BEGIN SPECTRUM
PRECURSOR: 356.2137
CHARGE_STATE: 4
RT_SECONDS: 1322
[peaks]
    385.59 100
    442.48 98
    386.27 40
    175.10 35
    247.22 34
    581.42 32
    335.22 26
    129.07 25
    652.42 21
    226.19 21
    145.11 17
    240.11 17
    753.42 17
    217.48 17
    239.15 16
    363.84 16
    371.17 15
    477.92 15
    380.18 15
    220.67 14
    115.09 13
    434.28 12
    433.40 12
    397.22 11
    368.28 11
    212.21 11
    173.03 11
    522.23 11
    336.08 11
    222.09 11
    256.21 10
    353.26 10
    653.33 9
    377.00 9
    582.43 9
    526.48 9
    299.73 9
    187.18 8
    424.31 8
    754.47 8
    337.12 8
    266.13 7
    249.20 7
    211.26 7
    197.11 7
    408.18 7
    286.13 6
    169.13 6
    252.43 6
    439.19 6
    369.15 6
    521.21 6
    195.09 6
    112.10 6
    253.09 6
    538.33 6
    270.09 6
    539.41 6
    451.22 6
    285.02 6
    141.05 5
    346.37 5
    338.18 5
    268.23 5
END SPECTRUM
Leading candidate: QKNPAITAGRPLR
ID confidence: 99%
Modifications: none | Formula: C61H108N22O17 | Cleavages seen: 8 of 12 | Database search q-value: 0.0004 | Source protein: DNA ligase (ligA, A0ABU5LU73) | Protein positions: 226-238
Fragment matches: y7++ = 385.59, y8++ = 442.48, y1+ = 175.10, y6++ = 335.22, b2++ = 129.07, b6+ = 652.42, b2-NH3+ = 240.11, b7+ = 753.42, b2-H2O+ = 239.15, b3+ = 371.17, y9++ = 477.92, b7-H2O++ or y3-NH3+ = 368.28, b5-NH3+ = 522.23, b3-H2O+ = 353.26, b6+ 13C = 653.33, y10++ = 526.48, y5++ = 299.73, b7+ 13C = 754.47, b5-H2O+ = 521.21, b4-NH3+ = 451.22

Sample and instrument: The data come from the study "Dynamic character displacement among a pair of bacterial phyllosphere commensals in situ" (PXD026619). Organisms in this study: Rhizobium sp. Leaf68 and Sphingomonas sp. Leaf257. Protein cleavage by trypsin. Mass spectrometer Orbitrap Fusion, fragmentation HCD. The fragment scans are low resolution (about ±0.5 m/z).